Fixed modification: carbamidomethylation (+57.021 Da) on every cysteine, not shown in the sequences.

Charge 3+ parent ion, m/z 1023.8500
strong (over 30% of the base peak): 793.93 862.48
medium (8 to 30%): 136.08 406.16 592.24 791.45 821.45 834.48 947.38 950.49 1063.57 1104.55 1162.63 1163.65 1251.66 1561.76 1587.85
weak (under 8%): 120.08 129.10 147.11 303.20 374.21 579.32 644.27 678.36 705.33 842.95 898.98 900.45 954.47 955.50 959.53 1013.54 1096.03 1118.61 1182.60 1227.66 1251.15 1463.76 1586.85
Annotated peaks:
- 147.11: y1 +K
- 303.20: y3 +GV
- 579.32: y5 +FE
- 821.45: y7 +LE
- 950.49: y8 +E
- 1063.57: y9 +L
- 1162.63: y10 +V
- 1463.76: y13 +SDV
- 1104.55: y20 2+
- 678.36: b6
- 791.45: b7 +I
- 862.48: b8 +A
- 959.53: b9 +P
- 1227.66: b12 +PGN
- 954.47: b18 2+
- 129.10: y1-H2O
- 1096.03: y20-NH3 2+
- 834.48: a8
- 406.16: int(EFE)
- 644.27: int(PPGNYD)
- 120.08: Imm-F
- 136.08: Imm-Y
Candidate sequences:
1) RGTVTYIAPPGNYDTSDVVLELEFEGVK, probability 90%
Calculated monoisotopic mass: 3068.5342 Da
Matched intensity: 54%
Bond coverage: 13 of 27
Protein: V-type proton ATPase catalytic subunit A (ATP6V1A, P38606)
Precursor neutral mass: 3068.528 Da
Order not fixed by the main ion series: R1-Y6, P10-N12, Y13-T15, S16-V18, L22-E23, F24-E25, G26-V27

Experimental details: Organism: Homo sapiens. Fragmentation mode: HCD.